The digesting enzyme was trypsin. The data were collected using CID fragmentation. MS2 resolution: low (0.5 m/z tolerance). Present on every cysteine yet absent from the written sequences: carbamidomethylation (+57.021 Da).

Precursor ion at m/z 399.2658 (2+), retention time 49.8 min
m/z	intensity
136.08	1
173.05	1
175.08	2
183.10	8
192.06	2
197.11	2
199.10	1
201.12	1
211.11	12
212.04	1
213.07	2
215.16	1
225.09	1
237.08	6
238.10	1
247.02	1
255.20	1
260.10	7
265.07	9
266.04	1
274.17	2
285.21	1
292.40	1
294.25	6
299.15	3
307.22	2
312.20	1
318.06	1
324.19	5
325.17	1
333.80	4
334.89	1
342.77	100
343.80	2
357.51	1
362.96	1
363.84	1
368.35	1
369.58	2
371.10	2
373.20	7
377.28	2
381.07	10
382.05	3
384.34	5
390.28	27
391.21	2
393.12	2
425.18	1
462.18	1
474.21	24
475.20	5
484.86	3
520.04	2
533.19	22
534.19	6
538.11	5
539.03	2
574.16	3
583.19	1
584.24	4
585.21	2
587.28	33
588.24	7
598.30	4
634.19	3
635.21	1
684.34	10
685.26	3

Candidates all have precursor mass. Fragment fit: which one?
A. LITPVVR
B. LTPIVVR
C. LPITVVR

C, LPITVVR. Match counts for b and y ions: 6 for A, 10 for B and 12 for C.

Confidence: confident
Assignments:
274.17 → y_2
373.20 → y_3
474.21 → y_4
587.28 → y_5
294.25 → y_5++
684.34 → y_6
342.77 → y_6++
211.11 → b_2
324.19 → b_3
183.10 → a_2
390.28 → p-H2O++
475.20 → y_4 isotope
588.24 → y_5 isotope
685.26 → y_6 isotope